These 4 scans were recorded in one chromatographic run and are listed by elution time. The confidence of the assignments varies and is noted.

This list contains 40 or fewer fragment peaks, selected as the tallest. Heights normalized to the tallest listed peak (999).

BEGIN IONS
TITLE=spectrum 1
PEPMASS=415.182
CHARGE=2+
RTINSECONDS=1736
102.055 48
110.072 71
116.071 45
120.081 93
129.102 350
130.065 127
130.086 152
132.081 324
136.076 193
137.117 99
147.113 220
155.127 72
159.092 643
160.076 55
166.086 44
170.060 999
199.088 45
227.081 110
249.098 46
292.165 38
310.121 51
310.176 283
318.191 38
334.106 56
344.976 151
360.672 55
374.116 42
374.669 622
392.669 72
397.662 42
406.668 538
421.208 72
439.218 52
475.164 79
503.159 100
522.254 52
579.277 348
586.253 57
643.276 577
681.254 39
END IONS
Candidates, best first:
- WGM(ox)EYK: 99%
Peak labels: Imm-E 102.055 | y1-H2O+ 129.102 | y1-NH3+ 130.086 | Imm-Y 136.076 | y1+ 147.113 | Imm-W 159.092 | y2-H2O+ 292.165 | y2+ 310.176 | internal GM(ox)E 334.106 | parent-NH3++ 406.668 | y3-H2O+ 421.208 | y3+ 439.218 | y4-CH4SO+ 522.254 | y5-CH4SO+ 579.277 | y4+ 586.253 | y5+ 643.276

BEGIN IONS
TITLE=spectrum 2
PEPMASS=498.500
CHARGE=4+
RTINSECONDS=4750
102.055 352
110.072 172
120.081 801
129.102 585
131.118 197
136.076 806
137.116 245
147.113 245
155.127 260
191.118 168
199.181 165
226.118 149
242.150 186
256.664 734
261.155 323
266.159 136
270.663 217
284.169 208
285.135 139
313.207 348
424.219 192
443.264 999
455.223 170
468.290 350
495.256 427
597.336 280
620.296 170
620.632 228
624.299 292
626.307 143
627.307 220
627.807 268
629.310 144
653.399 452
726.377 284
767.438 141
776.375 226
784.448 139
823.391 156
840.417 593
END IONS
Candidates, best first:
- LQFHNVKPEC(cam)LEAYNK isolated at M+1: 60%
- LQFHN(deam)VKPEC(cam)LEAYNK: 25%
Peak labels (top candidate): Imm-E 102.055 | Imm-H 110.072 | Imm-F 120.081 | y1-H2O+ 129.102 | Imm-Y 136.076 | y1+ 147.113 | b2+ 242.150 | y2+ 261.155 | y3+ 424.219 | y4+ 495.256 | y5+ 624.299 | y10++ 626.307 | b10++ 627.307 | b10++ iso1 627.807

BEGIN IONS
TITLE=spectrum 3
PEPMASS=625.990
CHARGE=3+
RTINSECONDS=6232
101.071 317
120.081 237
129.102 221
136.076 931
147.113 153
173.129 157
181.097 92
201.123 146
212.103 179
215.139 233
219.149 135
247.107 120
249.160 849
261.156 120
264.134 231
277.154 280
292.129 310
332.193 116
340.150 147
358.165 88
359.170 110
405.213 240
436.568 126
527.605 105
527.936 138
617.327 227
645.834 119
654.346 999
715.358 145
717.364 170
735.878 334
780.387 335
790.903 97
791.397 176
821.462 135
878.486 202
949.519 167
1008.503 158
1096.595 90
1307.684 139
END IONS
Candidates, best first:
- LYQYPNFAGPHAALANK isolated at M+1: 90%
Peak labels: Imm-Q 101.071 | Imm-F 120.081 | y1-H2O+ 129.102 | Imm-Y 136.076 | y1+ 147.113 | internal PN 212.103 | a2+ 249.160 | y2+ 261.156 | internal YQ-CO 264.134 | b2+ 277.154 | internal YQ 292.129 | y3+ 332.193 | internal PNF 359.170 | b3+ 405.213 | y13-NH3++ 645.834 | y13++ 654.346 | y14++ 735.878 | y15-NH3++ 791.397 | y8+ 821.462 | y9+ 878.486 | y10+ 949.519 | y11+ 1096.595 | y13+ 1307.684

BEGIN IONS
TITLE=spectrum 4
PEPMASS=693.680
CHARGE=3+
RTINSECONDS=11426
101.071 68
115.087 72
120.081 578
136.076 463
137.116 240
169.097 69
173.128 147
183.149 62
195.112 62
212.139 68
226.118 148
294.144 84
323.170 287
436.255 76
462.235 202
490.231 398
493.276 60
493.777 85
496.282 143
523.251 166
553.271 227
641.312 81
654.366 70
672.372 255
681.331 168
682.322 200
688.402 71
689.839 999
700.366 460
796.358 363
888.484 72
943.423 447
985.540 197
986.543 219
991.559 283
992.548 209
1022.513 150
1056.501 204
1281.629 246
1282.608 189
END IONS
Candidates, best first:
- PATGYPLPPQIFNESQYR isolated at M+1: 90%
Peak labels: Imm-Q 101.071 | Imm-F 120.081 | Imm-Y 136.076 | b2+ 169.097 | internal PP 195.112 | internal PQ 226.118 | internal PPQ 323.170 | internal LPPQ 436.255 | a5+ 462.235 | b5+ 490.231 | y4+ 553.271 | y10++ 641.312 | a7+ 672.372 | y11-NH3++ 681.331 | y5+ 682.322 | y11++ 689.839 | b7+ 700.366 | y6+ 796.358 | y7+ 943.423 | b10+ 1022.513 | y8+ 1056.501 | y10+ 1281.629

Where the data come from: Organism: Homo sapiens. Proteins were digested with trypsin. Dissociation method: HCD.